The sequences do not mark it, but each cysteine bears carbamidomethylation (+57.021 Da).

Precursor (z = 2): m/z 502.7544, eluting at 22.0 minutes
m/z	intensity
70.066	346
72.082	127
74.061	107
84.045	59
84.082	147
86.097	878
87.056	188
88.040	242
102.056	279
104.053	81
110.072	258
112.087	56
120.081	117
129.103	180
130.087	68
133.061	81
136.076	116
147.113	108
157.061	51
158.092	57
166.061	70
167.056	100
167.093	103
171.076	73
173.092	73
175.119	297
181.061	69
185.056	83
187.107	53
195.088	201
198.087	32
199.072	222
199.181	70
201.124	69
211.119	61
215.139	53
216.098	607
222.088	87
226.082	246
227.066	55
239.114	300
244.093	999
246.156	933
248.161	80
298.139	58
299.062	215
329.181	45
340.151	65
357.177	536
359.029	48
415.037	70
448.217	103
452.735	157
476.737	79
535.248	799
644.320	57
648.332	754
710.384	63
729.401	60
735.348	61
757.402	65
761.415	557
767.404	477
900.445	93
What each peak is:
84.05  imm(E-H2O)
86.10  imm(L/I)
87.06  a1
88.04  imm(D)
102.06  imm(E)
112.09  imm(R-NH3)
158.09  y1-NH3
175.12  y1
201.12  internal-IS
216.10  a2
226.08  b2-H2O
227.07  b2-NH3
244.09  b2
246.16  y2
329.18  a3
340.15  b3-NH3
357.18  b3
448.22  y4
535.25  y5
644.32  b6
648.33  y6
761.42  y7
Sequence: NELISSDAR, probability 99%
Chemical formula: C40H69N13O17 | Calculated mass: 1003.4934 Da | Explained intensity: 61% | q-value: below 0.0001 | Source protein: GCN5-related N-acetyltransferase (Pden_4101, A1B9H3) | Organism: Paracoccus denitrificans | Observed mass: 1003.494 Da

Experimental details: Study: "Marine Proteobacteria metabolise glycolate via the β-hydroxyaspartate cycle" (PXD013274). The sample is from Paracoccus denitrificans PD1222. Digest: trypsin. MS instrument: Q Exactive.